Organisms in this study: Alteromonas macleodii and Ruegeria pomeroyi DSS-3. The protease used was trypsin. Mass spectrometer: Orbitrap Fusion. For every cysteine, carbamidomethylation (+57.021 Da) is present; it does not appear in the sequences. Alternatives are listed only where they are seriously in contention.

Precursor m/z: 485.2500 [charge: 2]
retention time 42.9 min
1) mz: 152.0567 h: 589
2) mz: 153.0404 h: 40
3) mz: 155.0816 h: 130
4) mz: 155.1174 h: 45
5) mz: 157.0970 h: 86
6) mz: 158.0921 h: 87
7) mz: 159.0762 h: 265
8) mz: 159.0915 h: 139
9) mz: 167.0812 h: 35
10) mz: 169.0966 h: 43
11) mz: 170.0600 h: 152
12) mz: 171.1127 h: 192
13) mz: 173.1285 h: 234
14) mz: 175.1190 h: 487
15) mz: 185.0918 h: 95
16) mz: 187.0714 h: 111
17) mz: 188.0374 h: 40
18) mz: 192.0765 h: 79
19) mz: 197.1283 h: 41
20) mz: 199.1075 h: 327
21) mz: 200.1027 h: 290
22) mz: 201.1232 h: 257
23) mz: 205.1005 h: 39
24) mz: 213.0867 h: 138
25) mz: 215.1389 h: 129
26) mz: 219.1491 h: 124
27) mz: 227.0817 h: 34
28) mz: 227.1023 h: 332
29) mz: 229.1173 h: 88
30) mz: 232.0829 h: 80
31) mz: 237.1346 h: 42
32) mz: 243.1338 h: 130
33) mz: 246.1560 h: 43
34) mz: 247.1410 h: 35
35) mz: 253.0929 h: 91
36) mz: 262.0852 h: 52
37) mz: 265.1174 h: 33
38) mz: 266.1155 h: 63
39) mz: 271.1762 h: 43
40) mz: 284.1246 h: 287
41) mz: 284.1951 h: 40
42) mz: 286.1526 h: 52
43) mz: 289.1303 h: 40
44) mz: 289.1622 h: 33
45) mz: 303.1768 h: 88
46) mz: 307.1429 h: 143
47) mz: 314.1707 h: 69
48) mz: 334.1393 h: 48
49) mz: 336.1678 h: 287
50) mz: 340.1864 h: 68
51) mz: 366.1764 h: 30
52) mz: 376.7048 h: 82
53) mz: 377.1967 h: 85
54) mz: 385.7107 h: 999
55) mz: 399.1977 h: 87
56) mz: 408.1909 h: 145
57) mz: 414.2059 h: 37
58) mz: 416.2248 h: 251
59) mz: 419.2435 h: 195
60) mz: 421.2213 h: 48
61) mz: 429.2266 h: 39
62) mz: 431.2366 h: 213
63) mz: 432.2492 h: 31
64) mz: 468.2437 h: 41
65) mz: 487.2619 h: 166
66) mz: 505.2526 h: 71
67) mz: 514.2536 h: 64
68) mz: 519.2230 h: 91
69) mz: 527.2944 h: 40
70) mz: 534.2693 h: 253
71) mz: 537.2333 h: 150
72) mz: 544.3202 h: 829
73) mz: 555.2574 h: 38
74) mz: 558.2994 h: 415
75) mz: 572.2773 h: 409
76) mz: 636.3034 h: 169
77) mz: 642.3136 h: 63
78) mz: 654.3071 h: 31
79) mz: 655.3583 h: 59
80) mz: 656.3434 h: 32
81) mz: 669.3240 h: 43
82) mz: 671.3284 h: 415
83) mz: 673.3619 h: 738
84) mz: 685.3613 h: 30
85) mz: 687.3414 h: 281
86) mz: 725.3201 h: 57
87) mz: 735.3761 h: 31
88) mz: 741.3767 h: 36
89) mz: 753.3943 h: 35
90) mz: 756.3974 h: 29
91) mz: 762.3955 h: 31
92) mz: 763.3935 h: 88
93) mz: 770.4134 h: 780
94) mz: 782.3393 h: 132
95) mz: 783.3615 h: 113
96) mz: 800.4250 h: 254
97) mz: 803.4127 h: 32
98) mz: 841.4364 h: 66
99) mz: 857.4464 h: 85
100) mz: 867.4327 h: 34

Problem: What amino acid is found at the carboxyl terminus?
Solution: Arginine, symbol R.

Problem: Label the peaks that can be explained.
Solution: y1-NH3 = 158.0921; y1 = 175.1190; b3 = 200.1027; y2-NH3 = 289.1303; y5^2 = 336.1678; y3 = 419.2435; y7^2 = 421.2213; y4 = 534.2693; y5-NH3 = 654.3071; y5 = 671.3284; y7 = 841.4364

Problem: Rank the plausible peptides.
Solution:
* GAAVHDLMR (0.99)
Apparently also in the isolation window: LSPELQQR, 2+, precursor 485.77. Ions: b2 = 201.1232; y2 = 303.1768; y3 = 431.2366; y4 = 544.3202; y5 = 673.3619; y6 = 770.4134; y7 = 857.4464